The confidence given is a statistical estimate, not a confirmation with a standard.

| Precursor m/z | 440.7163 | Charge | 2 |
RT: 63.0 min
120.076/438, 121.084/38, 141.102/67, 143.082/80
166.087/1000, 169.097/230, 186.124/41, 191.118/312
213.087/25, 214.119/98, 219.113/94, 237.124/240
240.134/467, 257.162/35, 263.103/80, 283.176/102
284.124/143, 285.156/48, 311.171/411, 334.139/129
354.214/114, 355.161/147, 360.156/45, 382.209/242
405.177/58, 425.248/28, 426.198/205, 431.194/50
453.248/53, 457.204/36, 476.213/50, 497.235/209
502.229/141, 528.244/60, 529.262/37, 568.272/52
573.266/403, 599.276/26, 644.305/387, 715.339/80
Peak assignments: 166.087 y1 +F | 237.124 y2 +A | 219.113 b2 +AF | 334.139 b3 +D | 431.194 b4 +P | 502.229 b5 +A | 573.266 b6 +A | 644.305 b7 +A | 715.339 b8 +A | 191.118 a2 | 141.102 internal PA-28 | 143.082 internal AA | 169.097 internal PA | 213.087 internal DP | 214.119 internal AAA | 240.134 internal PAA | 263.103 internal FD | 284.124 internal DPA | 285.156 internal AAAA | 311.171 internal PAAA | 355.161 internal DPAA | 360.156 internal FDP | 382.209 internal PAAAA
Possible sequences:
1. AFDPAAAAF (0.99)
Formula: C42H57N9O12
Calculated monoisotopic mass: 879.4127 Da
Error: +6.1 ppm
Bond coverage: 7 of 8
Protein match: Transcription factor Spi-B (SPIB, Q01892)
Protein positions: 60-68
Organism: Homo sapiens
Measured neutral mass: 879.418 Da

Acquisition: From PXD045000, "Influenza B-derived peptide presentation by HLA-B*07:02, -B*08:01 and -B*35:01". organism=Homo sapiens. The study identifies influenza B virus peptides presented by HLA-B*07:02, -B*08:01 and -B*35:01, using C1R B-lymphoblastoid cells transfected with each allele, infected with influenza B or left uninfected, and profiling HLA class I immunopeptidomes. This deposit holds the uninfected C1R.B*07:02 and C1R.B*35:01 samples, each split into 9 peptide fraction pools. The sample: strain: C1R.B*35:01; material: B-lymphoblastoid cells; genotype: transfected with HLA-B*35:01; treatment: uninfected; extract: HLA class I peptides immunopurified with W6/32 antibody; fraction: pool 3. No enzymatic digestion preceded the measurement of these peptides. The measurements were made on Q Exactive.